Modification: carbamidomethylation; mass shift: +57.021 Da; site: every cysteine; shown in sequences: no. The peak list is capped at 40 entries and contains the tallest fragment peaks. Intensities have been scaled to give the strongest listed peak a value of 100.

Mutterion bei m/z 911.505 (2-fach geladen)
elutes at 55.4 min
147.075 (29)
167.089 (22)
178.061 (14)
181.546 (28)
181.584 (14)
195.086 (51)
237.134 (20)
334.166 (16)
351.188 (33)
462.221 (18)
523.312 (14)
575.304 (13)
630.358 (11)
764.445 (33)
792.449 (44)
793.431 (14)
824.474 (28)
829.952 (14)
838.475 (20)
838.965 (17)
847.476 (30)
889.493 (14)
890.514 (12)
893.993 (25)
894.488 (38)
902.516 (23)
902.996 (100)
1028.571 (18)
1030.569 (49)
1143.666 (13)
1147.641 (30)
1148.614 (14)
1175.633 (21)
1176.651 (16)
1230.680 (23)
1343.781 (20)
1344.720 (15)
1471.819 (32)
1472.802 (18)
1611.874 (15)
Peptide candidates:
#1 GHRQLSLPRFPSVSLQ | 99%
Elemental formula: C81H132N26O22; Calculated monoisotopic mass: 1821.0009 Da; Protein: Proline-rich protein 4 (PRR4, Q16378); Organism: Homo sapiens; Observed mass: 1820.995 Da
Peaks accounted for:
902.996 prec-NH3++
195.086 b2
1030.569 y9
792.449 b7
351.188 b3
1471.819 y13
147.075 y1
1230.680 y11
902.516 prec-H2O++
167.089 a2
1175.633 b10-NH3
1343.781 y12
838.475 b15++
462.221 b4-NH3
1028.571 b9-NH3
334.166 b3-NH3
829.952 b15-NH3++
889.493 b8
523.312 b9++
575.304 b5-NH3
1143.666 y10
630.358 y6

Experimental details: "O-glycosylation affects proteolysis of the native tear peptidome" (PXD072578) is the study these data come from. Origin (species): Homo sapiens. There was no protease digestion in this experiment. Instrument = Orbitrap Eclipse; fragmentation = HCD.